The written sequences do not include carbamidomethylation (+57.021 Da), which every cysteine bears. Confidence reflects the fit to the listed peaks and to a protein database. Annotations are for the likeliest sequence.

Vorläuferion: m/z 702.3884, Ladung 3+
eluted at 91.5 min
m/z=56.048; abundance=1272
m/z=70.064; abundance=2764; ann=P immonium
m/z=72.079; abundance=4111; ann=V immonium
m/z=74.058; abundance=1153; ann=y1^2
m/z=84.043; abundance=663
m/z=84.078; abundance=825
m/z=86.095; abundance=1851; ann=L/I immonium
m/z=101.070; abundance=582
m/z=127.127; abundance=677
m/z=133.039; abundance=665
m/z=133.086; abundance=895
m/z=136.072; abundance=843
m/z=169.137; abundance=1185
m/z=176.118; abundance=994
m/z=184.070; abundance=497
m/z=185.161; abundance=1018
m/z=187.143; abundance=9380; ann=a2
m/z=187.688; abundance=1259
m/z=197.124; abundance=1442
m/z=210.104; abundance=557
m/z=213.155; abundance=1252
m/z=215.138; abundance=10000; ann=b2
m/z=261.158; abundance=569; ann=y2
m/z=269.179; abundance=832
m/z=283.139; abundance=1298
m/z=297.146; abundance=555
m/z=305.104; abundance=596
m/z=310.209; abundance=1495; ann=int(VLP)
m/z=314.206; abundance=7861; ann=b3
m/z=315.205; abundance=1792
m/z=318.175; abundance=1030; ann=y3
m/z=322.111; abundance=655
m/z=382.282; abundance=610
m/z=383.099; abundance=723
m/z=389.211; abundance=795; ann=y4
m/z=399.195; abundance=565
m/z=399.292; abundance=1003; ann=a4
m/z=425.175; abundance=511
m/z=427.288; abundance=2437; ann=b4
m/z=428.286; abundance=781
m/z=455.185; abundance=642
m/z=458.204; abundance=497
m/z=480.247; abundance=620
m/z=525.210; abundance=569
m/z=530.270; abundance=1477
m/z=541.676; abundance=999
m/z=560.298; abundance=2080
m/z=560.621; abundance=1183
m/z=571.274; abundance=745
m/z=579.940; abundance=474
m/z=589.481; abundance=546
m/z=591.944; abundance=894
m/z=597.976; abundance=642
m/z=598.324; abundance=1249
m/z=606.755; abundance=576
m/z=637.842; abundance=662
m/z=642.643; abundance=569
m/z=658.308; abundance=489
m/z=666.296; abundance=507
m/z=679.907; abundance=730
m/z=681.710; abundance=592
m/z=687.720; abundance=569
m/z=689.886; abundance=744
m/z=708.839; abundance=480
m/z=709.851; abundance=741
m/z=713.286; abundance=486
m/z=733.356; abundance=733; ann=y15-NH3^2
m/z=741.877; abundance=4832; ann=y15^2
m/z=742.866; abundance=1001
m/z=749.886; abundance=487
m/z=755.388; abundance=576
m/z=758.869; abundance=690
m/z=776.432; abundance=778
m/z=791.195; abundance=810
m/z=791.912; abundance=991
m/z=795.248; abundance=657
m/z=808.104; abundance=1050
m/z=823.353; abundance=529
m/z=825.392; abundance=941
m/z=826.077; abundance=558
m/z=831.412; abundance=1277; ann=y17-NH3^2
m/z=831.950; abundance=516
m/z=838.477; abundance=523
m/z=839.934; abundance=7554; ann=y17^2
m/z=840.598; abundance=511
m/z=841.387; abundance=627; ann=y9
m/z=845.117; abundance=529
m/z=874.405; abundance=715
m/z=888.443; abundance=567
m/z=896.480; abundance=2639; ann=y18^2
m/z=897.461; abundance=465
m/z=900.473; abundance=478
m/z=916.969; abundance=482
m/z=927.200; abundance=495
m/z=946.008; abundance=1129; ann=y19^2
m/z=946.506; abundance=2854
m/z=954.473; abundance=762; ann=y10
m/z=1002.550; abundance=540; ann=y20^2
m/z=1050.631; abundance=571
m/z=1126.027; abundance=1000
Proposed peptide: TLVLPVPAFNVINGGSHAGNK
Conf.: 0.99
Chemical formula: C95H153N27O27
Monoisotopic mass: 2104.1429 Da
Matched intensity: 51%
Bonds covered: 11 of 20
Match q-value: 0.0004
Order taken from the database: P5-V6, P7-V11, N13-H17

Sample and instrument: Species sampled: Morus alba. The peptides result from digestion with trypsin. Instrument = 6550 iFunnel Q-TOF LC/MS; fragmentation = CID.